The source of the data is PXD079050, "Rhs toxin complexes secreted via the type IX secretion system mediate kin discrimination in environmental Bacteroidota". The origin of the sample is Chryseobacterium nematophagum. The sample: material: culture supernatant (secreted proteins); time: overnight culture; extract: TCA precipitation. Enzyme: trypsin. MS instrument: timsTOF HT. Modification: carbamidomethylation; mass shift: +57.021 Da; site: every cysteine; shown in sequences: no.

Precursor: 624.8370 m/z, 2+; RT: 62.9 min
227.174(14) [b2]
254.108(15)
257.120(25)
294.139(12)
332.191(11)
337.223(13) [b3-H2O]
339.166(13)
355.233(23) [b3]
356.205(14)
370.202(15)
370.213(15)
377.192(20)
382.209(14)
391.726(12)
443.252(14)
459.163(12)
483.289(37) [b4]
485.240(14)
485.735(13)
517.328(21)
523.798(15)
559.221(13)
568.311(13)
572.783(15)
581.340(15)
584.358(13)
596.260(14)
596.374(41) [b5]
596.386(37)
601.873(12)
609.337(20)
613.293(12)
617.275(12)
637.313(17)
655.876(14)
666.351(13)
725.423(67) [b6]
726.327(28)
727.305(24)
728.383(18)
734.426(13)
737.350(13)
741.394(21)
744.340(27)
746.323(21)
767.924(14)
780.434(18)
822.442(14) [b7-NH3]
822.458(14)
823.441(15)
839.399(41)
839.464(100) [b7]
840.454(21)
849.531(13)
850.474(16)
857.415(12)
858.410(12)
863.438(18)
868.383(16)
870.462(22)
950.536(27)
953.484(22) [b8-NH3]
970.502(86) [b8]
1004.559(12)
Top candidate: LIQQIENMFI
Confidence: 0.99
Modified residues: none; Formula: C57H93N13O16S; Theoretical neutral mass: 1247.6584 Da; Precursor error: +0.8 ppm